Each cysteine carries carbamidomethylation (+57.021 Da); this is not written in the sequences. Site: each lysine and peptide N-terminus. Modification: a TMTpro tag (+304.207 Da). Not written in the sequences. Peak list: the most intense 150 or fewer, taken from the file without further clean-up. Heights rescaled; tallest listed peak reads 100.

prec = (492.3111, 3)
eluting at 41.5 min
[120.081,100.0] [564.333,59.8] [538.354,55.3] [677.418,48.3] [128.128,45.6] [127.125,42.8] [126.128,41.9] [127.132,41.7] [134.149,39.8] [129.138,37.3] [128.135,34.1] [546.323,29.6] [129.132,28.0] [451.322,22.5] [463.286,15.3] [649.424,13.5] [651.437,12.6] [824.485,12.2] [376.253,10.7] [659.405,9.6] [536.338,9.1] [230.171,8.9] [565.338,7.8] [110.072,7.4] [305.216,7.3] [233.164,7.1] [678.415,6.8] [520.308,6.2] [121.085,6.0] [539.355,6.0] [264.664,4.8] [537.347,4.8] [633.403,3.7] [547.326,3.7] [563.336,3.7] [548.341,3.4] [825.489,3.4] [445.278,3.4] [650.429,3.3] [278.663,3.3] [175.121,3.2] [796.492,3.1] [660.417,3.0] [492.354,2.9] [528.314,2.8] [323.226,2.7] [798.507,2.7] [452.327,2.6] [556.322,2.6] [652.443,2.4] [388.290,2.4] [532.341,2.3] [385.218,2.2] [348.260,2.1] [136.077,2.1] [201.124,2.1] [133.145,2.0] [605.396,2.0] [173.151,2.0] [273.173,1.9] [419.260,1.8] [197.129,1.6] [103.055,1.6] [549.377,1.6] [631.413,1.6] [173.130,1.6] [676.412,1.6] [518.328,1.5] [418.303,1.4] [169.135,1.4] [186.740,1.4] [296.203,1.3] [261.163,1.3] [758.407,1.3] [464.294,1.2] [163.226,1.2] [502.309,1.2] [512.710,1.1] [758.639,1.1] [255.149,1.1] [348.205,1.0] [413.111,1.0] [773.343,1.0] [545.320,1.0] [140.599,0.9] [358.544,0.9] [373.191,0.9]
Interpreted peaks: F immonium (120.081); F immonium 13C (121.085); tag reporter (126.128); tag reporter (127.125); tag reporter (127.132); tag reporter (128.128); tag reporter (128.135); tag reporter (129.132); tag reporter (129.138); tag reporter (133.145); tag reporter (134.149); LS-CO internal (173.130); LS internal (201.124); IF-CO internal (233.164); IF internal (261.163); whole tag (305.216); a(1) (348.260); b(1) (376.253); b(2)-H2O (445.278); y(1) (451.322); y(1) 13C (452.327); b(2) (463.286); a(3) (536.338); a(3) 13C (537.347); y(2) (538.354); y(2) 13C (539.355); b(3)-H2O (546.323); b(3)-H2O 13C (547.326); b(3) (564.333); b(3) 13C (565.338); a(4) (649.424); a(4) 13C (650.429); y(3) (651.437); y(3) 13C (652.443); b(4)-H2O (659.405); b(4) (677.418); b(4) 13C (678.415); a(5) (796.492); y(4) (798.507); b(5) (824.485); b(5) 13C (825.489)
Likeliest peptide: ASTIFLSK (secure)
Modified residues: only the fixed ones | Calculated mass: 1473.9052 Da | Precursor error: +4.2 ppm | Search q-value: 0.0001

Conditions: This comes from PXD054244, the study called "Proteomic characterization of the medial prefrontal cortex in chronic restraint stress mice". The sample material stems from Mus musculus. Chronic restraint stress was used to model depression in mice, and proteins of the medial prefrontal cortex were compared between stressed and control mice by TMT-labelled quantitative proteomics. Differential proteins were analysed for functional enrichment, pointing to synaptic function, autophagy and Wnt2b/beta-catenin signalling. Digestion: trypsin. Data were collected on Orbitrap Fusion Lumos.